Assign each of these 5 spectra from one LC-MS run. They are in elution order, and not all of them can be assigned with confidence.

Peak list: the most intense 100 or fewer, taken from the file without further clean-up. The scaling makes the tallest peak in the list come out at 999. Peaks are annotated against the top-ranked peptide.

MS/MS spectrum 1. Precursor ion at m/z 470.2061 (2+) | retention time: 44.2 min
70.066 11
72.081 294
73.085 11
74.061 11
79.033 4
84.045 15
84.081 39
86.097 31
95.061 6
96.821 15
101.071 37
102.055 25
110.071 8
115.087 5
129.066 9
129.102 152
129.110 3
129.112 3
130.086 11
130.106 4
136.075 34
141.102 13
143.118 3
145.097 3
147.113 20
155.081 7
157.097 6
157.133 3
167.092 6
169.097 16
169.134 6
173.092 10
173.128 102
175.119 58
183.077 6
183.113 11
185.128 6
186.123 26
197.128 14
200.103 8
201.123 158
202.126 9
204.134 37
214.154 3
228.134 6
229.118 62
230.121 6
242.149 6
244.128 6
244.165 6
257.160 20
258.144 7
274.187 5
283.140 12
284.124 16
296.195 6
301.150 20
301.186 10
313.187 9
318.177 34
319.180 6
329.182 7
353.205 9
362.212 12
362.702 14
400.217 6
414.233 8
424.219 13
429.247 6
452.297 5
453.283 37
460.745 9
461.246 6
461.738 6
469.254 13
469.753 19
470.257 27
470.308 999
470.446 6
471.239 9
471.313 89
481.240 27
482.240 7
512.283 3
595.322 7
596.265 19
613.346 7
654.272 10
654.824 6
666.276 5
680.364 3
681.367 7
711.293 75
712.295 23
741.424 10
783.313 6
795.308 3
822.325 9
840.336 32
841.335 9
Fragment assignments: 147.113 y1 +K; 424.219 y3 +YN; 596.265 y4 +D[+57.0215]; 711.293 y5 +D; 840.336 y6 +E; 229.118 b2 +VE; 129.102 y1-H2O; 130.086 y1-NH3; 244.128 y2-NH3; 822.325 y6-H2O; 201.123 a2; 72.081 immonium V; 84.045 immonium E-H2O; 84.081 immonium K-NH3; 102.055 immonium E; 136.075 immonium Y; 73.085 immonium V isotope; 202.126 a2 isotope; 230.121 b2 isotope; 712.295 y5 isotope; 841.335 y6 isotope
Best match: VEDD[+57.0215]YNK
Reliability: 0.60
Could also be: VEDDYNK[+57.0215], probability 0.05

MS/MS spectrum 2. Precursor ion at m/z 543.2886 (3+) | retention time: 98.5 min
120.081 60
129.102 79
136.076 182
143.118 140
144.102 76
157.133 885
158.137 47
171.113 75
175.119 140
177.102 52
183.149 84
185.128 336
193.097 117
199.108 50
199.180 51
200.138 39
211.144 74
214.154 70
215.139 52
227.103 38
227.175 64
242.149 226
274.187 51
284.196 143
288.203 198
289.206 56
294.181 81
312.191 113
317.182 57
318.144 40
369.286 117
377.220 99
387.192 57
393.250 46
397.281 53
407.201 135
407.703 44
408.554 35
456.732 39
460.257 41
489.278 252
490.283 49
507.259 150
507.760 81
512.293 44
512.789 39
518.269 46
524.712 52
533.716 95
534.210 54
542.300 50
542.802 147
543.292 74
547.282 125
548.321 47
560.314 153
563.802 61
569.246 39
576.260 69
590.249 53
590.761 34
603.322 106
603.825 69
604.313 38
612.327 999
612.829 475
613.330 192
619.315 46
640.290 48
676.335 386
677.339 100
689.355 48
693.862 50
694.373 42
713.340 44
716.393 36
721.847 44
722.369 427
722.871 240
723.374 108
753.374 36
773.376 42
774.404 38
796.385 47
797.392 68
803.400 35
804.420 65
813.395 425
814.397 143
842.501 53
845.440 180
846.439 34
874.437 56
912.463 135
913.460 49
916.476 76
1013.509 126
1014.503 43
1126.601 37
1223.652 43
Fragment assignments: 175.119 y1 +R; 518.269 y5; 619.315 y6 +T; 676.335 y7 +G; 813.395 y8 +H; 407.201 y8^2+; 912.463 y9 +V; 456.732 y9^2+; 1013.509 y10 +T; 507.259 y10^2+; 1126.601 y11 +L; 563.802 y11^2+; 1223.652 y12 +P; 612.327 y12^2+; 693.862 y13^2+ +Y; 722.369 y14^2+ +G; 185.128 b2 +AI; 242.149 b3 +G; 716.393 b7; 603.322 y12-H2O^2+; 157.133 a2; 214.154 a3; 543.292 precursor^3+; 143.118 IG-CO internal; 171.113 IG internal; 183.149 PL-CO internal; 211.144 PL internal; 215.139 LT internal; 294.181 PLT-H2O internal; 312.191 PLT internal; 318.144 GYP internal; 548.321 PLTVH internal; 136.076 immonium Y; 158.137 a2 isotope; 407.703 y8^2+ isotope; 507.760 y10^2+ isotope; 603.825 y12-H2O^2+ isotope; 612.829 y12^2+ isotope; 613.330 y12^2+ 2nd isotope; 677.339 y7 isotope; 722.871 y14^2+ isotope; 723.374 y14^2+ 2nd isotope; 814.397 y8 isotope; 913.460 y9 isotope
Best match: AIGYPLTVHGTGGQTR
Reliability: 0.99
Could also be: none
Chemical formula: C71H114N22O22; Calculated monoisotopic mass: 1626.8478 Da; Share of listed intensity explained: 66%

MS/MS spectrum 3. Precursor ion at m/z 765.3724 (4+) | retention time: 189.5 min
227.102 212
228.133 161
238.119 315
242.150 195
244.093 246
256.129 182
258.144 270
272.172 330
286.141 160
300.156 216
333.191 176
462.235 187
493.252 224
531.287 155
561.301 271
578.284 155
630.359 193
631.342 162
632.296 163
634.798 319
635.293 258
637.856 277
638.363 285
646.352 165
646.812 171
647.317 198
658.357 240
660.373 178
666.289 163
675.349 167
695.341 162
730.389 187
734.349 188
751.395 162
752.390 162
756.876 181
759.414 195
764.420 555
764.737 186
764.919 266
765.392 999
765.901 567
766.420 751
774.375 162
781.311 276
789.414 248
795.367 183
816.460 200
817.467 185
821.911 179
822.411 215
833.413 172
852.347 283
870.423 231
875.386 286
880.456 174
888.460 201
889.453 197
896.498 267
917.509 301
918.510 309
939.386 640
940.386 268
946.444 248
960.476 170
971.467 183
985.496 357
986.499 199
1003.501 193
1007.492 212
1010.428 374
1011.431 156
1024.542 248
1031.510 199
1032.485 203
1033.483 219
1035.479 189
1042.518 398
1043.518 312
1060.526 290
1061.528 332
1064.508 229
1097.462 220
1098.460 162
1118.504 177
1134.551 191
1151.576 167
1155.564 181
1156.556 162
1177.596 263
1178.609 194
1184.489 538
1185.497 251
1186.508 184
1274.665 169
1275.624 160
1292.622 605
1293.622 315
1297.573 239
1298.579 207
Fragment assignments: 462.235 y4; 666.289 y6 +M[+15.9949]G; 781.311 y7 +D; 852.347 y8 +A; 939.386 y9 +S; 1010.428 y10 +A; 1097.462 y11 +S; 1184.489 y12 +S; 1297.573 y13 +I; 258.144 b3 +SAV; 1007.492 b10; 1064.508 b11 +G; 1177.596 b12 +L; 1292.622 b13 +D; 646.812 b13^2+; 695.341 b14^2+ +P; 774.375 b16^2+ +AS; 880.456 b18^2+ +LV; 875.386 y9-CH4SO; 821.911 b17-H2O^2+; 822.411 b17-NH3^2+; 238.119 PAS-H2O internal; 242.150 AVA internal; 256.129 PAS internal; 286.141 GLD internal; 647.317 b13^2+ isotope; 940.386 y9 isotope; 1011.431 y10 isotope; 1098.460 y11 isotope; 1178.609 b12 isotope; 1185.497 y12 isotope; 1186.508 y12 2nd isotope; 1293.622 b13 isotope; 1298.579 y13 isotope
Best match: SAVANAEHNLGLDPASLVISSASADM[+15.9949]GPSMK picked at isotope +2
Reliability: 0.98
Could also be: none
Chemical formula: C127H210N36O47S2; Calculated monoisotopic mass: 3055.4591 Da; Share of listed intensity explained: 35%

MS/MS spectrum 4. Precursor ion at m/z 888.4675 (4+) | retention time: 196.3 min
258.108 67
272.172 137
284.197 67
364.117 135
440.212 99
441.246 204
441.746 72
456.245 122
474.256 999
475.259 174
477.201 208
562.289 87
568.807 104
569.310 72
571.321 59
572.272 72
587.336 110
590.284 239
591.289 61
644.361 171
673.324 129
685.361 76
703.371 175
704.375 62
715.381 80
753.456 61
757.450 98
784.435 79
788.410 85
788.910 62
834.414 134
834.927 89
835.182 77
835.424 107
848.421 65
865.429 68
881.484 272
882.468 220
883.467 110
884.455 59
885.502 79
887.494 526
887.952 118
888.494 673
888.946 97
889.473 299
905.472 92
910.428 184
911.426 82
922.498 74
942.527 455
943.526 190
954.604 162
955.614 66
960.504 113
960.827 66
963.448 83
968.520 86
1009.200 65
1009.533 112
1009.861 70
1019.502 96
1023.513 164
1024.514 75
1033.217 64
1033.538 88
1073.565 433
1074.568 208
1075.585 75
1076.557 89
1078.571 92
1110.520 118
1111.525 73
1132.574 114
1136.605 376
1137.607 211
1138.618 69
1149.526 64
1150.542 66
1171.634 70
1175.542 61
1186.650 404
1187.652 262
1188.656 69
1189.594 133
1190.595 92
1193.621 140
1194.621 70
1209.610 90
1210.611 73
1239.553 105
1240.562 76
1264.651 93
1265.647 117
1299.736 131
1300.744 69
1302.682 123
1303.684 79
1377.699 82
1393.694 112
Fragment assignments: 784.435 y8; 881.484 y9 +P; 441.246 y9^2+; 968.520 y10 +S; 1136.605 y12 +PA; 568.807 y12^2+; 1265.647 y13 +E; 788.410 y17^2+; 1078.571 b11; 1393.694 b14 +M[+15.9949]PA; 865.429 b9-NH3; 441.746 y9^2+ isotope; 569.310 y12^2+ isotope; 788.910 y17^2+ isotope; 1137.607 y12 isotope; 1138.618 y12 2nd isotope
Best match: NLPGQAVMAPVM[+15.9949]PAPVAAAVAPAAAEPASPPPAATATR picked at isotope +3
Reliability: 0.50
Could also be: NLPGQAVMAPVMPAP[+15.9949]VAAAVAPAAAEPASPPPAATATR picked at isotope +3, probability 0.20; NLPGQAVMAPVMP[+15.9949]APVAAAVAPAAAEPASPPPAATATR picked at isotope +3, probability 0.20

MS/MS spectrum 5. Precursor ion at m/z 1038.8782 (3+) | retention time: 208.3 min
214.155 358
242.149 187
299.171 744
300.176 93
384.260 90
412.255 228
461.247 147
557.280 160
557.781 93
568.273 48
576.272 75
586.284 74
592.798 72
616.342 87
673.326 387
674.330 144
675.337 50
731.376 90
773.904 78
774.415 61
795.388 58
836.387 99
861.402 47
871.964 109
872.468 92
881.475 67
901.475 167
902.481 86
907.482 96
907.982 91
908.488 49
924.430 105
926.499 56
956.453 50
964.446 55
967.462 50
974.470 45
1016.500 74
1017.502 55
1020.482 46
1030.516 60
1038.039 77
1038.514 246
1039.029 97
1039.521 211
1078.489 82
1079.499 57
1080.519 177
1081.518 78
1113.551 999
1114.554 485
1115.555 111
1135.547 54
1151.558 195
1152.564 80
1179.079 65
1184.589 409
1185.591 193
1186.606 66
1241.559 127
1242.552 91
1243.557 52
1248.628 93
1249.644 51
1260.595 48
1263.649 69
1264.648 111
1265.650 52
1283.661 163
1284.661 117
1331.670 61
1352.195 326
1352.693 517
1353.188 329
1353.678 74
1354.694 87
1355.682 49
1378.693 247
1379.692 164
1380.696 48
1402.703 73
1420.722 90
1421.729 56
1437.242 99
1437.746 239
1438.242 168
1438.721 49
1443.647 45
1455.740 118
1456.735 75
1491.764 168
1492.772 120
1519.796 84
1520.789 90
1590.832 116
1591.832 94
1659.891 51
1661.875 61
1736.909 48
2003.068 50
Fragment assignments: 616.342 y5; 901.475 y8 +GID; 1016.500 y9 +D; 1113.551 y10 +P; 557.280 y10^2+; 1184.589 y11 +A; 592.798 y11^2+; 1283.661 y12 +V; 1354.694 y13 +A; 1455.740 y14 +T; 1736.909 y17 +PAI; 1352.195 y27^2+; 1437.242 y29^2+ +GL; 242.149 b2 +[+57.0215]-AI; 299.171 b3 +G; 412.255 b4 +L; 773.904 b16^2+; 1659.891 b17 +I; 1438.721 y14-NH3; 871.964 b18-H2O^2+; 907.482 b19-H2O^2+; 214.155 a2; 384.260 a4; 300.176 b3 isotope; 557.781 y10^2+ isotope; 872.468 b18-H2O^2+ isotope; 902.481 y8 isotope; 907.982 b19-H2O^2+ isotope; 908.488 b19-H2O^2+ 2nd isotope; 1017.502 y9 isotope; 1114.554 y10 isotope; 1115.555 y10 2nd isotope; 1185.591 y11 isotope; 1284.661 y12 isotope; 1352.693 y27^2+ isotope; 1353.188 y27^2+ 2nd isotope; 1353.678 y27^2+ 3rd isotope; 1437.746 y29^2+ isotope; 1438.242 y29^2+ 2nd isotope; 1456.735 y14 isotope
Best match: [+57.0215]-AIGLPLFAAEGHGSPAITAVAPDGIDAEQLR
Reliability: 0.35
Could also be: none

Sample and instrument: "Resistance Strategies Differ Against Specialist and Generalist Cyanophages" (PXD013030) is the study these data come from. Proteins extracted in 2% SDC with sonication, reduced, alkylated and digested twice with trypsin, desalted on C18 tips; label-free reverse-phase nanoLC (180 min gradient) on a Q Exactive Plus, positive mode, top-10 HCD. The sample: organism: Synechococcus; treatment: cyanophage infection. Protease: trypsin. Fragment ions were generated by HCD.